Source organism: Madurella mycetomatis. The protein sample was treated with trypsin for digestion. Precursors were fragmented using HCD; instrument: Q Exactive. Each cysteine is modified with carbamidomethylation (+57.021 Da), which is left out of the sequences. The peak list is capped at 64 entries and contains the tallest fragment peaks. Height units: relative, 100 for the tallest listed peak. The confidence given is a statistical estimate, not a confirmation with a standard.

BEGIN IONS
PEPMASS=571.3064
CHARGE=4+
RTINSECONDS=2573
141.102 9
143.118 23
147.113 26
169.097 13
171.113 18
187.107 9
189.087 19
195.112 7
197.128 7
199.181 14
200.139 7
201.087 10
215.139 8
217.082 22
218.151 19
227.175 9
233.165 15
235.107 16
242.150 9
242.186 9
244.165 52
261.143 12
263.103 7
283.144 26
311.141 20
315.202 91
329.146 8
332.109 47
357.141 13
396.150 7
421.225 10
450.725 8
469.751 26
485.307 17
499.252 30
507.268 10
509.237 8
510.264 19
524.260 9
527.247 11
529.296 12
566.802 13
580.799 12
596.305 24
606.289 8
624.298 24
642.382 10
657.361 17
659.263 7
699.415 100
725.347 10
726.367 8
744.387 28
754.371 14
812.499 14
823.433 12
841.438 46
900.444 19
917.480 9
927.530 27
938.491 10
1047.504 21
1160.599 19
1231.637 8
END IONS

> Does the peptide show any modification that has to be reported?
No, nothing to report.

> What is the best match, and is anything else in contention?
LKDKDGNEFLLAPPSGDGLPAK [99%]

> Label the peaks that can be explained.
y3 = 315.202, y9 = 841.438, y8 = 744.387, y1 = 147.113, y10^2+ = 469.751, b9 = 1047.504, b8 = 900.444, b10 = 1160.599, y2 = 218.151, b6 = 657.361, b4 = 485.307, b7-17 = 754.371, internal PSGD = 357.141, prec-18^4+ = 566.802, y9-18 = 823.433, b10^2+ = 580.799, internal PSGDGL = 527.247, y9^2+ = 421.225, y10 = 938.491, b9^2+ = 524.260, b2 = 242.186, b8^2+ = 450.725, y2-18 = 200.139

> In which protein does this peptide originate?
Aconitate hydratase, mitochondrial (MMYC01_203991, A0A175W3J0), residues 520 to 541.